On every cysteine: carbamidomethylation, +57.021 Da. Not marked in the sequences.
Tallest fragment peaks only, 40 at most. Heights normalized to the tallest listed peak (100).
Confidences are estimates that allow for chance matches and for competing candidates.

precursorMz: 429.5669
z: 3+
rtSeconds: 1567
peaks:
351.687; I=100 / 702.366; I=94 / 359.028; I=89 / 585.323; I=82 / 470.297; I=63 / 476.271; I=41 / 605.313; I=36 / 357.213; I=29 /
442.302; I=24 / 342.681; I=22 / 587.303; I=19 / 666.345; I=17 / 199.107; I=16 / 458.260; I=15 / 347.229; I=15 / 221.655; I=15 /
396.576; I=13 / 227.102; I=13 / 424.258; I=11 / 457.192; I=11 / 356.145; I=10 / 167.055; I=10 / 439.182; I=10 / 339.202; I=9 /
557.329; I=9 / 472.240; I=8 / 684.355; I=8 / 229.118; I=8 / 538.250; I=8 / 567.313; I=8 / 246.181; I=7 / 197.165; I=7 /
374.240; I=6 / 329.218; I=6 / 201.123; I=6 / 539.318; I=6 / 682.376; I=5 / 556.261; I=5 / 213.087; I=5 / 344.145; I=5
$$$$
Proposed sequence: KIDIDPEETVK (confidence 0.99)
Formula: C56H95N13O21 | Error: +1.8 ppm | Matched intensity: 77% | Bonds covered: 7 of 10 | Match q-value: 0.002 | From protein: UV excision repair protein RAD23 homolog B (RAD23B, P54727) | Residues: 14-24 | Organism: Homo sapiens | Peptide ends: one end was not made by the enzyme | Stretches of unproven order: K1-D3, V10-K11
Marked peaks:
199.107 → internal-PE-CO
201.123 → internal-TV
213.087 → internal-DP
227.102 → internal-PE
229.118 → internal-ID
246.181 → y2
329.218 → a3
339.202 → b3-H2O
342.681 → y6-H2O^2
344.145 → internal-DID
347.229 → y3
351.687 → y6^2
356.145 → internal-PEE
357.213 → b3
442.302 → a4
457.192 → internal-PEET
458.260 → y4-H2O
470.297 → b4
476.271 → y4
556.261 → internal-PEETV
557.329 → a5
567.313 → b5-H2O
585.323 → b5
587.303 → y5-H2O
605.313 → y5
682.376 → b6
684.355 → y6-H2O
702.366 → y6

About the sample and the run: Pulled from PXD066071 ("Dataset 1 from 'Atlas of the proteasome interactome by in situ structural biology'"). Material from Homo sapiens was analysed. The sample: treatment: in situ SDA crosslinking with UV; fraction: SEC fraction 10. Digestion protease: trypsin. MS/MS acquired on Orbitrap Eclipse.